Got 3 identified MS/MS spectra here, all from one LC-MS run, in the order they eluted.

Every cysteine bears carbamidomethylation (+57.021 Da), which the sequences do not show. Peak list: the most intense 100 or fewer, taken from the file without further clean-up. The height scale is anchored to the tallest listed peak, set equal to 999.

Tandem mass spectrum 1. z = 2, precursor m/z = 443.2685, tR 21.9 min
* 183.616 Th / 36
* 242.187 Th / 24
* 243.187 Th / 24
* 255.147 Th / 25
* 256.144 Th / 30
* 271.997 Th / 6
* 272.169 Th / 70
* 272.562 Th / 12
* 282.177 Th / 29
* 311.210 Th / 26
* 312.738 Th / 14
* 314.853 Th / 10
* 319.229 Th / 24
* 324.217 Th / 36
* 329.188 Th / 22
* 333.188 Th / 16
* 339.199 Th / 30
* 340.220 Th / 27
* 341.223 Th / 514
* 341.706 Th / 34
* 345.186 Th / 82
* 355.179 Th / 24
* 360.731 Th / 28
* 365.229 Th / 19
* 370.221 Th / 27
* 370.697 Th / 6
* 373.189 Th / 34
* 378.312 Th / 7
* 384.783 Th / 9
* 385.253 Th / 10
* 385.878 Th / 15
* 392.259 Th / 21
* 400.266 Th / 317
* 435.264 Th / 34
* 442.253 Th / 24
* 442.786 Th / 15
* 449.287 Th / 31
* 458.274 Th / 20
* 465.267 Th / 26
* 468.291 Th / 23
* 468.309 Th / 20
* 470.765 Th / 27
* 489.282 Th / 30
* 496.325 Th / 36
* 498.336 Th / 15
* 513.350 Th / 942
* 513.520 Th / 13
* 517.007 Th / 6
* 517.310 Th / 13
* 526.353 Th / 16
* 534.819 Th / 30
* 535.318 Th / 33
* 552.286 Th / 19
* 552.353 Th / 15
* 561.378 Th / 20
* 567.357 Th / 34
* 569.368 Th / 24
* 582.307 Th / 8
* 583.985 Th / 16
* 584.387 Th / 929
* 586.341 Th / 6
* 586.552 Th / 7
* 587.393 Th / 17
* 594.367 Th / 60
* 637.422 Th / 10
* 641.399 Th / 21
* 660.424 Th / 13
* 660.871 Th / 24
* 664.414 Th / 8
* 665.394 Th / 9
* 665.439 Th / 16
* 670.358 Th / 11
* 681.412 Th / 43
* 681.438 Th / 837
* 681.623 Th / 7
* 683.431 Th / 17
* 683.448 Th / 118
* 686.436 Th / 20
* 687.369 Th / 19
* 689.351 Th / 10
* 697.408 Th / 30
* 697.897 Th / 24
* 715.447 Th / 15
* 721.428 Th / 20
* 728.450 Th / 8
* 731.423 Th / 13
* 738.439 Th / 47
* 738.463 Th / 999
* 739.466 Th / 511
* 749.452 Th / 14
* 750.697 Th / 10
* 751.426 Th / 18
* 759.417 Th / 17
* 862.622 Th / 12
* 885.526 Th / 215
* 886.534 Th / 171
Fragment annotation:
272.169  y2
400.266  y3
513.350  y4
584.387  y5
681.438  y6
341.223  y6²⁺
738.463  y7
373.189  b4
255.147  y2-NH3
496.325  y4-NH3
567.357  y5-NH3
664.414  y6-NH3
721.428  y7-NH3
355.179  b4-H2O
885.526  precursor
242.187  internal-LK
739.466  y7 iso1
886.534  precursor iso1
Top candidate: FGPALKPR (very strong, 99%)
Calculated mass: 884.5232 Da | Protein match: DUF4350 domain-containing protein (CCNA_00600, A0A0H3C665)

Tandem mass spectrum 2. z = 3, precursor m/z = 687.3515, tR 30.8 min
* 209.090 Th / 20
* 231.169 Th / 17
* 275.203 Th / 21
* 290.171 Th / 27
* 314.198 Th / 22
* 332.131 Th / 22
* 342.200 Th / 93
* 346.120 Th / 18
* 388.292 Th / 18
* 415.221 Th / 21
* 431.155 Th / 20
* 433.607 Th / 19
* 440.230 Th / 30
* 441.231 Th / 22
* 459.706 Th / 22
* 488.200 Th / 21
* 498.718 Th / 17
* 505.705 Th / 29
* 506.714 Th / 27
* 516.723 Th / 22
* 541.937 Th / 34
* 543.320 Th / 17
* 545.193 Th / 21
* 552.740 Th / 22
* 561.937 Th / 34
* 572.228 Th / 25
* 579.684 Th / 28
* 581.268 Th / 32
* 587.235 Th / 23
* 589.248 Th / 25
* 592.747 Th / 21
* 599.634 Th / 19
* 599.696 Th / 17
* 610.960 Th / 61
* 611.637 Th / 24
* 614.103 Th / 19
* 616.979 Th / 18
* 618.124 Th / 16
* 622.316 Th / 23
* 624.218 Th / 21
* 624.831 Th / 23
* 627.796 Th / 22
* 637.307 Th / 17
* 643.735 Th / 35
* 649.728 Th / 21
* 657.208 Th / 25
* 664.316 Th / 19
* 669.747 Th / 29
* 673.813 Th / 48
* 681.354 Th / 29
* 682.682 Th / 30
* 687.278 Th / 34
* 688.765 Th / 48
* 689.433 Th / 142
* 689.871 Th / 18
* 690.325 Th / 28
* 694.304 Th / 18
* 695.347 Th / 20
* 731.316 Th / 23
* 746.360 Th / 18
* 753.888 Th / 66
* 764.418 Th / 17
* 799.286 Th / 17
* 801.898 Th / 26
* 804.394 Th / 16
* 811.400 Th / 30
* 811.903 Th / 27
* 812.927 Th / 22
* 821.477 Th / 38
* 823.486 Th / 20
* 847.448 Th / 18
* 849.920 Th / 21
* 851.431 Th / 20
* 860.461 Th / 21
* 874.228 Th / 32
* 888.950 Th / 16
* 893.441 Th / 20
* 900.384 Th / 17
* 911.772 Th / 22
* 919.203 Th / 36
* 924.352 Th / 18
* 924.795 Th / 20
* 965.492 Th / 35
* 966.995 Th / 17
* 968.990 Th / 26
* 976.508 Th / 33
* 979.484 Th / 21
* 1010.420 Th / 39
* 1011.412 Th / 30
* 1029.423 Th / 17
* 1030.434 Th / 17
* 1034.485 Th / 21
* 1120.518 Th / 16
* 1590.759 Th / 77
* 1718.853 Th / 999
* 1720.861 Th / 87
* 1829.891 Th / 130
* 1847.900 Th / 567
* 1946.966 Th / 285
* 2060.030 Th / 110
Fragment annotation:
275.203  y2
388.292  y3
689.433  y6
753.888  y13²⁺
811.400  y14²⁺
1718.853  y15
1847.900  y16
1946.966  y17
342.200  b3
893.441  b16²⁺
851.431  y15-NH3²⁺
1829.891  y16-H2O
681.354  precursor-H2O³⁺
811.903  y14²⁺ iso1
Top candidate: IVEPDETARNDMPGFIKK (strong, 90%)
Calculated mass: 2059.0408 Da | Protein match: Bifunctional protein PutA (putA, A0A0H3C5Q1)

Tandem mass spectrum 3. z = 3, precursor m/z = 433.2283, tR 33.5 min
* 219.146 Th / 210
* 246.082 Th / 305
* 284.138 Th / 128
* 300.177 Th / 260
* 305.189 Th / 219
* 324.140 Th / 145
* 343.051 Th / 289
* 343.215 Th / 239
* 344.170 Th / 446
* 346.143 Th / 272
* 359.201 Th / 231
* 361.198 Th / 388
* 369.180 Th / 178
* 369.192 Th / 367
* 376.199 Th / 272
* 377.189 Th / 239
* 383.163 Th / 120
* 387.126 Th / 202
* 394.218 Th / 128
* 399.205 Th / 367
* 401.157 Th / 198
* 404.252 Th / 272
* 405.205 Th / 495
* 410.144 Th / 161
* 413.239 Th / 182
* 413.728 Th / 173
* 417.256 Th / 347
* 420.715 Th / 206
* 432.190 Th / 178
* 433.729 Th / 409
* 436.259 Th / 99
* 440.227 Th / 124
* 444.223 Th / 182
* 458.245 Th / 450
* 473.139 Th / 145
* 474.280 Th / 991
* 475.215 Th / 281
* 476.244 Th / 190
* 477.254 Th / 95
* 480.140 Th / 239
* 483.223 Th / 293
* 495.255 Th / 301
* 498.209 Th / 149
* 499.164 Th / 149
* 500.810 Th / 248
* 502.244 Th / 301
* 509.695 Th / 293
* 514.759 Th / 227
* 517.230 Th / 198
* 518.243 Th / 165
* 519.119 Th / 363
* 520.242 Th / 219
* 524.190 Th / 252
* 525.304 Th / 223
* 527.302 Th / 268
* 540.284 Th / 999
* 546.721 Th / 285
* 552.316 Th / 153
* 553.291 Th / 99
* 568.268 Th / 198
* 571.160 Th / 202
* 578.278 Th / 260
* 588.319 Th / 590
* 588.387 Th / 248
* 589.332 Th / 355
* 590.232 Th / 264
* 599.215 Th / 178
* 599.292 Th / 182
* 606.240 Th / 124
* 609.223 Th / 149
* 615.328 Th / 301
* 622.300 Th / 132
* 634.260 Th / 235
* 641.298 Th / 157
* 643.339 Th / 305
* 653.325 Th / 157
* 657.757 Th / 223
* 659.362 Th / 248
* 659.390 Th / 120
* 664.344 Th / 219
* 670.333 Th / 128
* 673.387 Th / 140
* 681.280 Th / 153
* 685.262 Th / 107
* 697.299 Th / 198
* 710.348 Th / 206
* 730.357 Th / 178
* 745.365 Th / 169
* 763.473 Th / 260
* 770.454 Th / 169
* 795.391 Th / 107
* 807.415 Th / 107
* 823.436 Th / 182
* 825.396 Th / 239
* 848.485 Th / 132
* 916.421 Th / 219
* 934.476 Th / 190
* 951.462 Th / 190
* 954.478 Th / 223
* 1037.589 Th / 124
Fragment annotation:
361.198  y2
474.280  y3
588.319  y4
659.362  y5
951.462  y7
540.284  y8²⁺
476.244  b4
710.348  b6
344.170  y2-NH3
458.245  b4-H2O
Top candidate: AFKEYANLWR (very strong, 99%)
Calculated mass: 1296.6615 Da | Protein match: Membrane alanine aminopeptidase (CCNA_01202, A0A0H3C5Y0)

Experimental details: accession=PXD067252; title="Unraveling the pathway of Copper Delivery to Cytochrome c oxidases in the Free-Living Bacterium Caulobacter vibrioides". Organism: Caulobacter vibrioides NA1000. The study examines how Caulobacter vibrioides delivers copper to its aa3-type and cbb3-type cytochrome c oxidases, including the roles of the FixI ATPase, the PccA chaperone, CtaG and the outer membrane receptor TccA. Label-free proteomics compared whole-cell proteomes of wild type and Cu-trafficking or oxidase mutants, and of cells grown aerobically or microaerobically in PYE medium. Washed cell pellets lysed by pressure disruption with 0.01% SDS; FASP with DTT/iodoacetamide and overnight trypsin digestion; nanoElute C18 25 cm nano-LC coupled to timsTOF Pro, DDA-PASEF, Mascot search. Sample conditions: strain: NA1000; material: whole cells. enzyme=trypsin. The measurements were made on timsTOF Pro.